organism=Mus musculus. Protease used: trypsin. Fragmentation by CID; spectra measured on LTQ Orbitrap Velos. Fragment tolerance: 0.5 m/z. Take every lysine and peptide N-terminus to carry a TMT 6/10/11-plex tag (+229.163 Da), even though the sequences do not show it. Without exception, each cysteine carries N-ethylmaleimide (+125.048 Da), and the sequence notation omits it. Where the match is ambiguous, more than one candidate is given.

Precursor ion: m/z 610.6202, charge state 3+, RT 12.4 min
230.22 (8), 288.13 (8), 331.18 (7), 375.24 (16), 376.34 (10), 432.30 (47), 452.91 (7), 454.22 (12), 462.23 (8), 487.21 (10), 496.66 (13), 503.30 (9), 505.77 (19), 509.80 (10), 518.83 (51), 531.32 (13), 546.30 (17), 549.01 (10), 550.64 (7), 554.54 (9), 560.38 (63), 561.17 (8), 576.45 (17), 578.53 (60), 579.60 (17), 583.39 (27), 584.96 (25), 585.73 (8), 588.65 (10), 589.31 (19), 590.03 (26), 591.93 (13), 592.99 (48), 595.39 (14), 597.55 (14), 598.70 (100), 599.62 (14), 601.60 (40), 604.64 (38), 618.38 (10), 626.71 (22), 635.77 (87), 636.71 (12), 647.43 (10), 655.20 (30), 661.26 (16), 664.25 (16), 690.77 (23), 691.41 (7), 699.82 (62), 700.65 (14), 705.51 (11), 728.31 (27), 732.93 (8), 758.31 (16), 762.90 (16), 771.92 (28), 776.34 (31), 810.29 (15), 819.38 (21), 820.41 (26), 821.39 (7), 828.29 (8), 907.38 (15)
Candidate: VSDSSDSM(+15.99)DTGAGSIR
Confidence: 99%
PTMs: oxidation on M8 | Calculated mass: 1828.8312 Da | Precursor error: +4.1 ppm | Share of listed intensity explained: 46% | Protein match: ATPase inhibitor, mitochondrial (Atp5if1, O35143) | Protein positions: 26-41 | Order not fixed by the main ion series: V1-D3
Matched peaks:
288.13 y2
375.24 y3
432.30 y4
503.30 y5
560.38 y6
661.26 y7
331.18 y7 2+
776.34 y8
462.23 y9 2+
505.77 y10 2+
531.32 b3
618.38 b4
705.51 b5
820.41 b6
907.38 b7
635.77 b10 2+
664.25 b11 2+
699.82 b12 2+
728.31 b13 2+
771.92 b14 2+
828.29 b15 2+
518.83 b8-H2O 2+
576.45 b9-H2O 2+
604.64 precursor-H2O 3+
821.39 b6 13C